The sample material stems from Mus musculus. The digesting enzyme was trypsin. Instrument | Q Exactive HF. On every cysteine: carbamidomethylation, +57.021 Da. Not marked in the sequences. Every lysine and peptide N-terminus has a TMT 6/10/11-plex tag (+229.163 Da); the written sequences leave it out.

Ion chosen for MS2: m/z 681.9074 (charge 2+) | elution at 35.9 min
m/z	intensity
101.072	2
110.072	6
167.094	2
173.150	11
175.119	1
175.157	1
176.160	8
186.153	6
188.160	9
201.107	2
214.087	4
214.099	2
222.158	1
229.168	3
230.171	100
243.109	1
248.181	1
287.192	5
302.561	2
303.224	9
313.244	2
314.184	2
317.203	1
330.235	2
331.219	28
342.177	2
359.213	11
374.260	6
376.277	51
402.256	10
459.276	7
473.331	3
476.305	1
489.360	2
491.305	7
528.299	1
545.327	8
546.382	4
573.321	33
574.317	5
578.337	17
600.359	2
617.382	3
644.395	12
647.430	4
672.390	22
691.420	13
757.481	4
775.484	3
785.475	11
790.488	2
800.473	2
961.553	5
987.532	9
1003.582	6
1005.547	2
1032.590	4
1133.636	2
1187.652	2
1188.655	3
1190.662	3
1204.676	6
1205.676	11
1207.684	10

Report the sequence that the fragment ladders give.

Precursor m/z = 681.9074, charge = 2+, neutral mass = 1361.800 Da.

Take water plus a proton (19.018) as the start and read the y series from the C-terminus:
y1 376.277: +357.259 = K(+229.16)
y2 491.305: +115.028 = D
y3 578.337: +87.032 = S
y4 691.420: +113.083 = L/I
y5 790.488: +99.068 = V
y7 961.553: +171.065 = a gap consistent with G + N
y8 1032.590: +71.037 = A
Remaining mass between the last y ion and MH+: 330.22 = T with the terminal +229.16

b series, read from the N-terminus, beginning at a proton (1.007):
b1 331.219: +330.212 = T with the terminal +229.16
b2 402.256: +71.037 = A
b3 459.276: +57.020 = G
b4 573.321: +114.045 = N
b5 672.390: +99.069 = V
b6 785.475: +113.085 = L/I
b8 987.532: +202.057 = a gap consistent with D + S
What is left from the last b ion to MH+ less water: 357.26 = K(+229.16)

Answer: the peptide is TAGNVLSDK, with calculated mass 1361.792 Da. The mass differences alone cannot distinguish L from I.

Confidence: 99%
Identified fragments: 376.277: y(1) +K, 491.305: y(2) +D, 578.337: y(3) +S, 691.420: y(4) +L, 790.488: y(5) +V, 961.553: y(7) +GN, 1032.590: y(8) +A, 331.219: b(1) +T, 402.256: b(2) +A, 459.276: b(3) +G, 573.321: b(4) +N, 672.390: b(5) +V, 785.475: b(6) +L, 987.532: b(8) +SD, 303.224: a(1), 374.260: a(2), 545.327: a(4), 644.395: a(5), 757.481: a(6), 243.109: internal AGN, 342.177: internal AGNV, 230.171: whole tag
Probable second peptide in the scan: EPMQTGIK [z=2] - 489.360: y(2), 546.382: y(3), 647.430: y(4), 775.484: y(5), 1003.582: y(7)